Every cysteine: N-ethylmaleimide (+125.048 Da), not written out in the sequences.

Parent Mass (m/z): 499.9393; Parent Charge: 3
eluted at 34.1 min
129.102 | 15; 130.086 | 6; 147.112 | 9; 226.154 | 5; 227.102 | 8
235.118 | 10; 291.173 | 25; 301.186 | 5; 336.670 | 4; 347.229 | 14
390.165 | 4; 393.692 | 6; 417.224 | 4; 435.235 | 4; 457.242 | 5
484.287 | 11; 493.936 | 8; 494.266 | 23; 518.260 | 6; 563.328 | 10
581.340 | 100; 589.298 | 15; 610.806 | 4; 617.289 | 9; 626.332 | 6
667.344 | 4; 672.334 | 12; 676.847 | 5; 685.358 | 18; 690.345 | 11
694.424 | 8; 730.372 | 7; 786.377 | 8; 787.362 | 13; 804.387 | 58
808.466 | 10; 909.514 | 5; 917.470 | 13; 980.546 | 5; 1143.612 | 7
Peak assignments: 129.102 -> y1-H2O; 130.086 -> y1-NH3; 147.112 -> y1; 226.154 -> b2; 227.102 -> int(PE); 235.118 -> int(PH); 291.173 -> y5^2; 336.670 -> b6-H2O^2; 347.229 -> y3; 390.165 -> int(PEY); 393.692 -> b7-H2O^2; 435.235 -> int(LPHS); 457.242 -> y12^3; 484.287 -> y4; 493.936 -> p-H2O^3; 494.266 -> p-NH3^3; 518.260 -> b4; 563.328 -> y5-H2O; 581.340 -> y5; 589.298 -> b5; 610.806 -> b11-H2O^2; 667.344 -> b12-H2O^2; 672.334 -> b6-H2O; 676.847 -> y12-NH3^2; 685.358 -> y12^2; 690.345 -> b6; 694.424 -> y6; 786.377 -> b7-H2O; 787.362 -> b7-NH3; 804.387 -> b7; 808.466 -> y7; 909.514 -> y8; 917.470 -> b8; 980.546 -> y9; 1143.612 -> y10
Best candidate: KPEYATNLPHSLK
Posterior probability: 99%
PTMs: none; Mass error: -1.8 ppm; Intensity explained: 94%; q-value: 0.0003; Precursor neutral mass: 1496.796 Da; Order taken from the database: S11-L12

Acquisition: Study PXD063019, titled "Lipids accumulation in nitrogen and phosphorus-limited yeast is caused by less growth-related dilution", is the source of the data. Species in the dataset: Yarrowia lipolytica and Rhodotorula toruloides. Experimental condition: strain: IFO0880; material: cells; method: label-free data-dependent acquisition, Orbitrap Fusion Lumos. Peptides were generated by digestion with trypsin. Fragmentation method: HCD.